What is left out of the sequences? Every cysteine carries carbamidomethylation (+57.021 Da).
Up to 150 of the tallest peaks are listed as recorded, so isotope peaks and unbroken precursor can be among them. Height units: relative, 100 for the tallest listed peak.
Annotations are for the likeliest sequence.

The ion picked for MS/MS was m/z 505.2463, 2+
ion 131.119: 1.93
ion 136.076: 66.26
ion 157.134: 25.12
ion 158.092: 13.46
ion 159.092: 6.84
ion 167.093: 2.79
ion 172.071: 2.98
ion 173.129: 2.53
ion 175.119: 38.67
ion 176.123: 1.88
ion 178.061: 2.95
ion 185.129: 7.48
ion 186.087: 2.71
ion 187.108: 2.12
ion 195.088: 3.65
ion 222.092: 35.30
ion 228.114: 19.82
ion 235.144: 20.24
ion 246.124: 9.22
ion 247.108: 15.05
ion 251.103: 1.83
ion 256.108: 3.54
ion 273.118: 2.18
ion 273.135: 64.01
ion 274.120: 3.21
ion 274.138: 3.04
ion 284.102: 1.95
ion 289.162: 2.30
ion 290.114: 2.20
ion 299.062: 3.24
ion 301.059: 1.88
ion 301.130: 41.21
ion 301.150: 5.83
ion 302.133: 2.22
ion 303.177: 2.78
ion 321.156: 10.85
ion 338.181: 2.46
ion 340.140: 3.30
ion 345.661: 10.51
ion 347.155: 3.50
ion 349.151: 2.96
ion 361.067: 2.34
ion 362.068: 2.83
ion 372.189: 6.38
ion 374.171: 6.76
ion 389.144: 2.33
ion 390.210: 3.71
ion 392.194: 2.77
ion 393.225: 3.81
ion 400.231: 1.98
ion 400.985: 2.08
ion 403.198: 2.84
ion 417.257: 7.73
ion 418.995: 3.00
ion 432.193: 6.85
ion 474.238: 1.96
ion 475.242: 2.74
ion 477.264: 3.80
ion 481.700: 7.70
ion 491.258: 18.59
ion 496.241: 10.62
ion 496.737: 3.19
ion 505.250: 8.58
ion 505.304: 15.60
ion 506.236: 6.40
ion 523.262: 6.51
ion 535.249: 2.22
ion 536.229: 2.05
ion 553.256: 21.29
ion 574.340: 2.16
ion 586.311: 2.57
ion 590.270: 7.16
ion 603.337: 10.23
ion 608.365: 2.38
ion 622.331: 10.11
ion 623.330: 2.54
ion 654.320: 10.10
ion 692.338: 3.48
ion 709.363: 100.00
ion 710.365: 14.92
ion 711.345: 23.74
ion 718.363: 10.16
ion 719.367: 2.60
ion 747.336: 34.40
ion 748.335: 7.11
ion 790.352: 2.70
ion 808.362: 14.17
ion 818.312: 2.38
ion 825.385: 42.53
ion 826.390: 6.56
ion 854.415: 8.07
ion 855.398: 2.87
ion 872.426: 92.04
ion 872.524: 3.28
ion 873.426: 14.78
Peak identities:
- imm Y, 136.076
- y1-NH3, 158.092
- y1, 175.119
- y1 iso1, 176.123
- int(NA), 186.087
- int(SV), 187.108
- int(YS), 251.103
- a2, 273.135
- a2 iso1, 274.138
- b2, 301.130
- int(SVN), 301.150
- b2 iso1, 302.133
- y2-NH3, 321.156
- y2, 338.181
- int(NAY), 349.151
- int(SVNA), 372.189
- y3-NH3, 392.194
- precursor-H2O²⁺, 496.241
- precursor-NH3²⁺, 496.737
- precursor²⁺, 505.250
- y4, 523.262
- y5, 622.331
- y5 iso1, 623.330
- y6-NH3, 692.338
- y6, 709.363
- y6 iso1, 710.365
- y7-H2O, 854.415
- y7-NH3, 855.398
- y7, 872.426
- y7 iso1, 873.426
Sequences that fit:
* HYSVNAYR: 0.99
Modified residues: none; Theoretical neutral mass: 1008.4777 Da; Precursor error: +0.3 ppm; Taxon: Cajanus cajan; Order not fixed by the main ion series: N5-A6

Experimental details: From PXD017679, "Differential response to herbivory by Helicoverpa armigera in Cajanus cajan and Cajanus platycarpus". This one is from Cajanus cajan. The sample: material: leaf. Proteolysis was carried out with trypsin. Spectrometer: Q Exactive HF.